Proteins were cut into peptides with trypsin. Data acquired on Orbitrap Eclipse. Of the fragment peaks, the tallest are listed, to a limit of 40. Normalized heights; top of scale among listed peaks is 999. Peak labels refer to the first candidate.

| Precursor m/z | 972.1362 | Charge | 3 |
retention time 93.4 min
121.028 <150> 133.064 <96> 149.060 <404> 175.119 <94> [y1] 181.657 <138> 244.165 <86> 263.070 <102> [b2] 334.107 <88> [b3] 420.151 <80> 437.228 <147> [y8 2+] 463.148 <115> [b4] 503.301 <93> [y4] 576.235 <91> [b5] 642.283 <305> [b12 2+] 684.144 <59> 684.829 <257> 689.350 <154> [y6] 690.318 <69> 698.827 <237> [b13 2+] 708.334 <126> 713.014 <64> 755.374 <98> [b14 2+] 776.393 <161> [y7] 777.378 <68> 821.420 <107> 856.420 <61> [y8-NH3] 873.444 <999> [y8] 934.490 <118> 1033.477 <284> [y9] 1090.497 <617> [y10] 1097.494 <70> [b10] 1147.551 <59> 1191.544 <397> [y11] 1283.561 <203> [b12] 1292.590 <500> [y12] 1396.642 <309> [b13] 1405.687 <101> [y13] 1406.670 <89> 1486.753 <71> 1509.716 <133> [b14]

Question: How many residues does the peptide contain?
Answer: Length: 27 residues.

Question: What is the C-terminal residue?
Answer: R (arginine).

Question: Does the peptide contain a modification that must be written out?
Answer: Yes, it carries oxidation on M1 and carbamidomethylation on C19.

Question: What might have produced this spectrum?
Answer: {"M(ox)DAELIAEHAEGIIITTGC(cam)PSGEVQTR": "99%"}

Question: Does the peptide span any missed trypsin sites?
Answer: None present.

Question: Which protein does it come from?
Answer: DNA polymerase III subunit alpha (dnaE1, P9WNT7), residues 140 to 166.

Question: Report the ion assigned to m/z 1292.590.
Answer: You are looking at y12 at m/z 1292.590, which corresponds to the last 12 residues (TTGCPSGEVQTR), charge 1+.

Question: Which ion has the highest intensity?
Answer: m/z 873.444 represents y8, namely the last 8 residues (PSGEVQTR), charge 1+.